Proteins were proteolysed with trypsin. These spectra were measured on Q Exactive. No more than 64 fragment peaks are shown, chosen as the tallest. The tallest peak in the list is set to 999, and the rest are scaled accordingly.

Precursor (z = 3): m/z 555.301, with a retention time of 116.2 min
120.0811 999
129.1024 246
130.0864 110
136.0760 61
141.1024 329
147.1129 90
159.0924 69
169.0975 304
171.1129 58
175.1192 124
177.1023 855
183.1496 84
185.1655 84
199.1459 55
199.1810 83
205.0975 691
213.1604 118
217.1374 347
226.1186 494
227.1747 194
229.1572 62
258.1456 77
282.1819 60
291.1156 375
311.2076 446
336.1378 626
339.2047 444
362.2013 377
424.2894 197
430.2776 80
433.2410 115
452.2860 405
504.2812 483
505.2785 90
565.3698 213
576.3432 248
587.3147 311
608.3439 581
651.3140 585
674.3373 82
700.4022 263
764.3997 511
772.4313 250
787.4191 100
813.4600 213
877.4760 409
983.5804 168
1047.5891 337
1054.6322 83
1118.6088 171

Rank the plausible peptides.
GFMLPAGLLLM[+15.9949]AASQK (confidence 99%)

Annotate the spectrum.
120.0811 [immonium F] | 129.1024 [y1-H2O] | 130.0864 [y1-NH3] | 141.1024 [int PA-CO] | 147.1129 [y1] | 169.0975 [int PA] | 171.1129 [int GL] | 177.1023 [a2] | 199.1810 [int LL-CO] | 205.0975 [b2] | 226.1186 [int PAG] | 227.1747 [int LL] | 258.1456 [y2-NH3] | 282.1819 [int LPA] | 336.1378 [b3] | 339.2047 [int LPAG] | 362.2013 [y3] | 433.2410 [y4] | 452.2860 [int PAGLL] | 504.2812 [y5] | 565.3698 [int PAGLLL] | 576.3432 [y12-CH4SO²⁺] | 587.3147 [y6-CH4SO] | 608.3439 [y12²⁺] | 651.3140 [y6] | 674.3373 [b7] | 700.4022 [y7-CH4SO] | 764.3997 [y7] | 787.4191 [b8] | 877.4760 [y8] | 1047.5891 [y10] | 1054.6322 [y11-CH4SO]

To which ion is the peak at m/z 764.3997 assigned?
m/z 764.3997 is identified as y7, representing the last 7 residues (LMAASQK), charge 1+.

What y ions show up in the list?
y1, y3, y4, y5, y6, y7, y8, y10 and y12.

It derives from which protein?
Serine--glyoxylate aminotransferase (EHO51_12220, A0A3G8M626, Methylocystis rosea), residues 202 to 217; the same sequence is also encoded elsewhere (other genes: 1).

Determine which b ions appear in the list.
b2, b3, b7 and b8.